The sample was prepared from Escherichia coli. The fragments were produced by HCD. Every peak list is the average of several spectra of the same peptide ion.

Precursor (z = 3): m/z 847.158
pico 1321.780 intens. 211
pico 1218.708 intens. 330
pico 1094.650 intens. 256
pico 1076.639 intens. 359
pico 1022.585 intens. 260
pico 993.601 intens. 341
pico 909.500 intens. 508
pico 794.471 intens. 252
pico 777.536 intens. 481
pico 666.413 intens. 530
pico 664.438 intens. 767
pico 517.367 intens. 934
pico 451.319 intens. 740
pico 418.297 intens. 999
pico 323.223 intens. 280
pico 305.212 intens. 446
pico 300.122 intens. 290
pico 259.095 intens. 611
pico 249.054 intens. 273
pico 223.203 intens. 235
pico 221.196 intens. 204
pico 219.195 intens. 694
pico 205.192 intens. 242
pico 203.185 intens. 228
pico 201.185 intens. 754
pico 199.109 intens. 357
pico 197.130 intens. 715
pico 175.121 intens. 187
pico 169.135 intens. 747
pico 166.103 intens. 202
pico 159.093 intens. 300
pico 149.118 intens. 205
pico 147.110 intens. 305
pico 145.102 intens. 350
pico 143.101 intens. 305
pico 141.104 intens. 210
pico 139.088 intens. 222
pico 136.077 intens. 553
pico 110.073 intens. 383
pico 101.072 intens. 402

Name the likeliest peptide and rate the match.
[+304.2054]-LVFITDTVQPVIN[+0.9840]QGGTK[+304.2054] [0.99]

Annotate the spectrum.
b1 at 418.297; b2 at 517.367; b3 at 664.438; PV-CO internal at 169.135; y1 at 451.319; PV internal at 197.130; y4 at 666.413; y6 at 909.500; tag ion at 305.212; imm(Q) at 101.072; b7-H2O at 1076.639; b6 at 993.601; y9 at 1218.708; y7 at 1022.585; b7 at 1094.650; y5 at 794.471; b9 at 1321.780

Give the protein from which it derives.
Uncharacterized lipoprotein YbaY (ybaY, P77717), residues 128 to 145.